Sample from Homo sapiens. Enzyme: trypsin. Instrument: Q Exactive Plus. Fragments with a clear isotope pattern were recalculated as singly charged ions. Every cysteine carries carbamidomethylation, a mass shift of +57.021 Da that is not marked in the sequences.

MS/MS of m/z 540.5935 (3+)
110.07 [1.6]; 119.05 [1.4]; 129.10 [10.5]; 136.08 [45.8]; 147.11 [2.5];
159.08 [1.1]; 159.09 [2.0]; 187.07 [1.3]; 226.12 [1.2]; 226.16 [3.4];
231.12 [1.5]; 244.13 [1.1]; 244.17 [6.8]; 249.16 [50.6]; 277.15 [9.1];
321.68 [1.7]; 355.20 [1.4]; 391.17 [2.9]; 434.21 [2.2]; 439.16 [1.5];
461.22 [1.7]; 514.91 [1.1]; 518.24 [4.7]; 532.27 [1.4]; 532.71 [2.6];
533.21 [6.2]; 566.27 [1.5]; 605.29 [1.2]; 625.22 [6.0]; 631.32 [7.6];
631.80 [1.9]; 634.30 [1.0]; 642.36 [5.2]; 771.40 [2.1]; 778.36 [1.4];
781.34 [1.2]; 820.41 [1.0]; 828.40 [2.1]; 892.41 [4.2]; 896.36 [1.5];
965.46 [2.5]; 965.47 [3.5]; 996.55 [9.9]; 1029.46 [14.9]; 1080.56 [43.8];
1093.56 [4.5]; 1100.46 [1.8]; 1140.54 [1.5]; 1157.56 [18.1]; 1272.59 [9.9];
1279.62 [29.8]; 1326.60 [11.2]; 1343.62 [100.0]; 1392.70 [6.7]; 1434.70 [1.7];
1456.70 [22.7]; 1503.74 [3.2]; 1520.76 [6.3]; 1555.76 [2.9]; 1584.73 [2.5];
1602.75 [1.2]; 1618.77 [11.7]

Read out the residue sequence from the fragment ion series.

Precursor record: m/z 540.5935 | charge 3+ | neutral mass 1618.759 Da.

y ladder as read from the C-terminus, with water plus a proton (19.018) as the base:
y1 147.11: +128.09 = K
y2 244.17: +97.06 = P
y4 461.22: +217.05 = tentatively C(+57.02) + G, order unknown
y5 518.24: +57.02 = G
y6 631.32: +113.08 = L/I
y7 778.36: +147.04 = M(+15.99)
y8 892.41: +114.05 = N
y9 1029.46: +137.05 = H
y10 1157.56: +128.10 = K
y11 1272.59: +115.03 = D
y12 1343.62: +71.03 = A
y13 1456.70: +113.08 = L/I
Final y -> MH+: 163.07 = Y

The steps fix YLADKHNM(ox)LG<217.05>PK, where a mass stands for residues that they leave open. L stands for leucine or isoleucine, which have the same mass.

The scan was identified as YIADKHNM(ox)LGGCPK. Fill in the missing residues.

GC(cam) accounts for the 217.05 gap (calc. 217.052).
Peptide mass: 1618.760 Da (calculated).

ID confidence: almost certain, 99%
Assigned peaks:
110.07 → imm. H
129.10 → y1-H2O
136.08 → imm. Y
147.11 → y1
159.08 → AD-CO internal
187.07 → AD internal
226.16 → y2-H2O
244.13 → DK internal
244.17 → y2
249.16 → a2
277.15 → b2
461.22 → y4
518.24 → y5
631.32 → y6
778.36 → y7
828.40 → y8-CH4SO
892.41 → y8
965.47 → y9-CH4SO
1029.46 → y9
1093.56 → y10-CH4SO
1140.54 → y10-NH3
1157.56 → y10
1272.59 → y11
1279.62 → y12-CH4SO
1326.60 → y12-NH3
1343.62 → y12
1392.70 → y13-CH4SO
1456.70 → y13